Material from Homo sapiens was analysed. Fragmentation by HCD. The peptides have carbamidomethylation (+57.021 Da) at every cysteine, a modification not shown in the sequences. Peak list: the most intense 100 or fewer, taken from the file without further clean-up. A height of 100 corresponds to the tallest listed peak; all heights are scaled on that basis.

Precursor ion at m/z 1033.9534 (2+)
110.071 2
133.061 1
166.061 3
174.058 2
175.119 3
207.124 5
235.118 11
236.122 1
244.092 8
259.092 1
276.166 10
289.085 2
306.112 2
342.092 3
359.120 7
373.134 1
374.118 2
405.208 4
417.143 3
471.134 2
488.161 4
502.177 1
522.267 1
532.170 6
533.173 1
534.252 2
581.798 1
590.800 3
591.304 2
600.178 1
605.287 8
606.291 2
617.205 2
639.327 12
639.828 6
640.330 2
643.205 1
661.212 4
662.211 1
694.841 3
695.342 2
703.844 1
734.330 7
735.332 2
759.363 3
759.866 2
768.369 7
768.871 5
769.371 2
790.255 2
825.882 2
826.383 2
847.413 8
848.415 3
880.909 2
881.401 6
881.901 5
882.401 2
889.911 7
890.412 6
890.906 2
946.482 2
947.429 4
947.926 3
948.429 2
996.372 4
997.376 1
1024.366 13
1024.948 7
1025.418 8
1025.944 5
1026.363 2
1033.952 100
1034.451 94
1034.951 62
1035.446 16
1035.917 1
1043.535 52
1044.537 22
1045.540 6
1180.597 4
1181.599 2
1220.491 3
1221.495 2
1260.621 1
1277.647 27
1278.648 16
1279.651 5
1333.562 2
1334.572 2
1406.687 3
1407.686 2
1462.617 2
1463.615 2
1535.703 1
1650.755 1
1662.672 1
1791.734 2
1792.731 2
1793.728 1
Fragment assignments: 175.119 y1, 276.166 y2, 405.208 y3, 534.252 y4, 605.287 y5, 734.330 y6, 847.413 y7, 946.482 y8, 1043.535 y9, 522.267 y9++, 1180.597 y10, 590.800 y10++, 1277.647 y11, 639.327 y11++, 1406.687 y12, 703.844 y12++, 768.369 y13++, 1650.755 y14, 825.882 y14++, 889.911 y15++, 947.429 y16++, 174.058 b1, 289.085 b2, 417.143 b3, 532.170 b4, 661.212 b5, 790.255 b6, 1024.366 b8, 1220.491 b10, 1333.562 b11, 1462.617 b12, 1791.734 b15, 581.798 y10-H2O++, 1260.621 y11-NH3, 694.841 y12-H2O++, 759.363 y13-H2O++, 880.909 y15-H2O++, 881.401 y15-NH3++, 643.205 b5-H2O, 996.372 a8, 1024.948 prec-H2O++, 1033.952 prec++, 207.124 internal PH-CO, 235.118 internal PH, 244.092 internal DQ, 259.092 internal EE, 359.120 internal DQD, 373.134 internal QDE, 374.118 internal DEE, 488.161 internal DQDE, 502.177 internal QDEE, 110.071 imm H, 236.122 internal PH isotope, 533.173 b4 isotope, 591.304 y10++ isotope, 606.291 y5 isotope, 639.828 y11++ isotope, 640.330 y11++ 2nd isotope, 662.211 b5 isotope, 695.342 y12-H2O++ isotope, 735.332 y6 isotope, 759.866 y13-H2O++ isotope, 768.871 y13++ isotope, 769.371 y13++ 2nd isotope, 826.383 y14++ isotope, 848.415 y7 isotope, 881.901 y15-NH3++ isotope, 882.401 y15-NH3++ 2nd isotope, 890.412 y15++ isotope, 890.906 y15++ 2nd isotope, 947.926 y16++ isotope, 948.429 y16++ 2nd isotope, 997.376 a8 isotope, 1034.451 prec++ isotope, 1034.951 prec++ 2nd isotope, 1035.446 prec++ 3rd isotope, 1044.537 y9 isotope, 1045.540 y9 2nd isotope, 1181.599 y10 isotope, 1221.495 b10 isotope, 1278.648 y11 isotope, 1279.651 y11 2nd isotope, 1334.572 b11 isotope, 1407.686 y12 isotope, 1463.615 b12 isotope, 1792.731 b15 isotope, 1793.728 b15 2nd isotope
Match: [Acetyl]-MDQDEEPHPVLEAEETR
Certainty: 99%
PTMs: acetylation on the N-terminus | Molecular formula: C85H131N23O35S | Calculated mass: 2065.8899 Da | Mass error: +1.2 ppm | Intensity explained: 95% | Backbone bonds with an ion: 16 of 16 | Precursor neutral mass: 2065.892 Da